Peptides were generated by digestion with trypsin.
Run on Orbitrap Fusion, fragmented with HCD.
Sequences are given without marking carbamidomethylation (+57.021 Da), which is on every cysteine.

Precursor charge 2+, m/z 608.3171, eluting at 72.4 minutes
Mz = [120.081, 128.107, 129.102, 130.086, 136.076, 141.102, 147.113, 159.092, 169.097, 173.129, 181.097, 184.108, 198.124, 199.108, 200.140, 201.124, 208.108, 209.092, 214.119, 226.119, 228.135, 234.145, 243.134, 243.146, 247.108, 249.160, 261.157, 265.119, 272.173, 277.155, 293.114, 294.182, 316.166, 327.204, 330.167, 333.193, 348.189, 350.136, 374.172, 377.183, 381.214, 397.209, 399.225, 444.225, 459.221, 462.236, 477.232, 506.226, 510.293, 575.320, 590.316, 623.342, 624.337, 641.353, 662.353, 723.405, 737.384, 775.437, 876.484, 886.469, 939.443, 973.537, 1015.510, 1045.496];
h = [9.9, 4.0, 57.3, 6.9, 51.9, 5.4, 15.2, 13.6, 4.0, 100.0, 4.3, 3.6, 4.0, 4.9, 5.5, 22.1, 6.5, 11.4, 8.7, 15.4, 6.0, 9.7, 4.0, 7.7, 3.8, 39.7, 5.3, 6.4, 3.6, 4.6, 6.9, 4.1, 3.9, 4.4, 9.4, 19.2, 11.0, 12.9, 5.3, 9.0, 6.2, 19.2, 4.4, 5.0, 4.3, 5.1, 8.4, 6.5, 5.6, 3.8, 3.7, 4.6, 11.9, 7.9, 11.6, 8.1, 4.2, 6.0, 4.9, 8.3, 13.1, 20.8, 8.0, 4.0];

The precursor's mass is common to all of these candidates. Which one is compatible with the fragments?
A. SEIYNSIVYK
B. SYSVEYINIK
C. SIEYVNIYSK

C

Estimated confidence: 99%
What each peak is: y1-18 = 129.102, y1-17 = 130.086, Imm-Y = 136.076, y1 = 147.113, a2 = 173.129, b2 = 201.124, y2 = 234.145, int(VNI) = 327.204, b3 = 330.167, int(YVN) = 377.183, y3 = 397.209, int(EYVN) = 506.226, y4 = 510.293, y5 = 624.337, y6 = 723.405, y7 = 886.469, y8 = 1015.510
Probably mixed in: KNPTISLEWK, charge 2, m/z 608.34; its peaks: b2 = 243.146, y2 = 333.193, y3 = 462.236, y4 = 575.320, y5 = 662.353, y6 = 775.437, y7 = 876.484, y8 = 973.537